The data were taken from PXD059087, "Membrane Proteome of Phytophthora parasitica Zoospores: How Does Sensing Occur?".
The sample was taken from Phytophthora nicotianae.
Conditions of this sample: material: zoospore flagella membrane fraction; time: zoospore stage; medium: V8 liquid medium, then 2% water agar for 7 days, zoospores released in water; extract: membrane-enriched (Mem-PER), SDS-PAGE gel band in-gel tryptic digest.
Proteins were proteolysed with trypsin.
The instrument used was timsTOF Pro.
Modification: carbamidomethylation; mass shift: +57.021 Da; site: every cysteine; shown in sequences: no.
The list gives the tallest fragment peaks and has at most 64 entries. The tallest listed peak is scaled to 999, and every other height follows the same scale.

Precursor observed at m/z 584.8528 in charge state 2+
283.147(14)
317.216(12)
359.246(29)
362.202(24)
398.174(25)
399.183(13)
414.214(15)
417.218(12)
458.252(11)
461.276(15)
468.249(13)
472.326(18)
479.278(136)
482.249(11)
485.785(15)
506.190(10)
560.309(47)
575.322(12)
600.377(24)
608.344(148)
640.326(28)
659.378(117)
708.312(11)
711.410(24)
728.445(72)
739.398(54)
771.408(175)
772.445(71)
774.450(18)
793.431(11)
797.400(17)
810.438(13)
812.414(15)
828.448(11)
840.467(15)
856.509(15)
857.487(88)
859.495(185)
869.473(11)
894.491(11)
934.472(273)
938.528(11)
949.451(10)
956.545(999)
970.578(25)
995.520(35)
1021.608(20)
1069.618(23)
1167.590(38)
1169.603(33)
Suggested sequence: VLPSIVNEVAK (confident)
Chemical formula: C53H93N13O16 | Precursor mass error: +4.0 ppm | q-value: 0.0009 | Neutral mass: 1167.691 Da | Order not fixed by the main ion series: N7-E8, V9-K11
Assignments: y(3) = 317.216 | y(5) = 560.309 | y(6) = 659.378 | y(7) = 772.445 | y(8) = 859.495 | y(9)-H2O = 938.528 | y(9) = 956.545 | y(10) = 1069.618
Probable co-eluting peptide: SFYYFVTNK, 2+, precursor 584.79. Ions: y(3) = 362.202 | b(3) = 398.174 | y(4) = 461.276 | y(5) = 608.344 | y(6) = 771.408 | y(7) = 934.472